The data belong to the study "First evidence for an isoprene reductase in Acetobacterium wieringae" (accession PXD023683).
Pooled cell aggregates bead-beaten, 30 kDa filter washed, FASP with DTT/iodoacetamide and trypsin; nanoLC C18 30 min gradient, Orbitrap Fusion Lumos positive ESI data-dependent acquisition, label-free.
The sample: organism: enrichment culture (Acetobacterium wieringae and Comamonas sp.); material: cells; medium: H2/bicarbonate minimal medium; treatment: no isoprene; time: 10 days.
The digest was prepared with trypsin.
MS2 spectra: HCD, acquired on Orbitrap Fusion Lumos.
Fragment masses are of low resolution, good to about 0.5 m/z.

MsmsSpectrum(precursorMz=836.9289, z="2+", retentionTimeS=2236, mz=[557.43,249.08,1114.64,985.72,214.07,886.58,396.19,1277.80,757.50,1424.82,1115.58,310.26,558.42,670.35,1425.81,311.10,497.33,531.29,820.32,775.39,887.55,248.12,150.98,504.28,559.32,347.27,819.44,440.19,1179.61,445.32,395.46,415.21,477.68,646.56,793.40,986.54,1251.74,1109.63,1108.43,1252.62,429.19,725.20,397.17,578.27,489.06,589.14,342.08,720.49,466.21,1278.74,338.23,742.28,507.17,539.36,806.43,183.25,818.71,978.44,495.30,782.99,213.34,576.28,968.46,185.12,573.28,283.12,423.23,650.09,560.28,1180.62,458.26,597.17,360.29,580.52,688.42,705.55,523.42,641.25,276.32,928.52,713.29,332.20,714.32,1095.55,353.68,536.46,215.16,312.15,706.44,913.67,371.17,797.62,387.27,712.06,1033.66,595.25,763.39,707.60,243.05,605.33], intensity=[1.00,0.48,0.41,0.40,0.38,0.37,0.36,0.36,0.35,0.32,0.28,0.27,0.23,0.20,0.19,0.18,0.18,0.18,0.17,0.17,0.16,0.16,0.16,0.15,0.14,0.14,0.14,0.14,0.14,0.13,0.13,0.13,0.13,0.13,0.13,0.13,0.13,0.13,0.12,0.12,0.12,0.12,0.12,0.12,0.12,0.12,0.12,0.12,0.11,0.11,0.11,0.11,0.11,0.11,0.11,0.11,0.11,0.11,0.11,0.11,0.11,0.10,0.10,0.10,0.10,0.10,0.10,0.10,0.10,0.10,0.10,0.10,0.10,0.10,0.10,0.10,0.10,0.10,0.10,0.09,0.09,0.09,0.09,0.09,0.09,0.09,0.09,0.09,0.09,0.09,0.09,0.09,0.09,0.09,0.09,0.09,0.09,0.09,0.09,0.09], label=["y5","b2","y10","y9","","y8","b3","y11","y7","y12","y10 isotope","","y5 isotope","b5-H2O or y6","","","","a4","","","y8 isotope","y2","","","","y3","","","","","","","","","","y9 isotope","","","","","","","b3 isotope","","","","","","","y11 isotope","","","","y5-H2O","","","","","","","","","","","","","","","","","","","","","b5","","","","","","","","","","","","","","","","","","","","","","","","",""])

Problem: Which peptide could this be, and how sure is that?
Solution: TM[Oxidation]FYEVESLPIVTK
ID confidence: confident
Alternative assignments: none close